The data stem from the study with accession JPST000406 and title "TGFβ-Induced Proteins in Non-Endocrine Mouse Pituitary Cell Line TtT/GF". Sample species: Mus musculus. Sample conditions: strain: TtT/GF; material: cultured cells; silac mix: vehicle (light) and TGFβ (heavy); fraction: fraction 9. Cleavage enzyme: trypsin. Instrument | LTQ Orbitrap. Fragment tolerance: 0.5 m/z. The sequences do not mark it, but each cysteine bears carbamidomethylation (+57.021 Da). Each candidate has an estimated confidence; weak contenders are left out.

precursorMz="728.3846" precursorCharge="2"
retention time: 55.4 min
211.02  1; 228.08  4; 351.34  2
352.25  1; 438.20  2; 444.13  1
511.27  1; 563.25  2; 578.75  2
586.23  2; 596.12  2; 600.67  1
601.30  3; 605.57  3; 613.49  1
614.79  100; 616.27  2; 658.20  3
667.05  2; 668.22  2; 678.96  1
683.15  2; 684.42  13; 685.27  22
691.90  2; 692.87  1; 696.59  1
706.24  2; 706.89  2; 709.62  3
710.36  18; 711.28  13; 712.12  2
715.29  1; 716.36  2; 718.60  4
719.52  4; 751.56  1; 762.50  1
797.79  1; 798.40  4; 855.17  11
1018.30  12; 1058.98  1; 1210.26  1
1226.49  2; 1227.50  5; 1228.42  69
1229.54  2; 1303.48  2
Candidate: VQPIYGGTNEIMK(+6) (prob. 0.99)
Mods: a heavy SILAC label on K13
Calculated monoisotopic mass: 1454.7535 Da
Error: +0.8 ppm
Share of listed intensity explained: 60%
Bond coverage: 4 of 12
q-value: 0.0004
Source protein: Long-chain specific acyl-CoA dehydrogenase, mitochondrial (Acadl, P51174)
Position in protein: 407-419
Protein's organism: Mus musculus
Observed mass: 1454.755 Da
What each peak is: 614.79 = y11^2, 1228.42 = y11, 1018.30 = y9, 855.17 = y8, 228.08 = b2, 601.30 = b5, 658.20 = b6, 438.20 = b4, 1229.54 = y11 iso1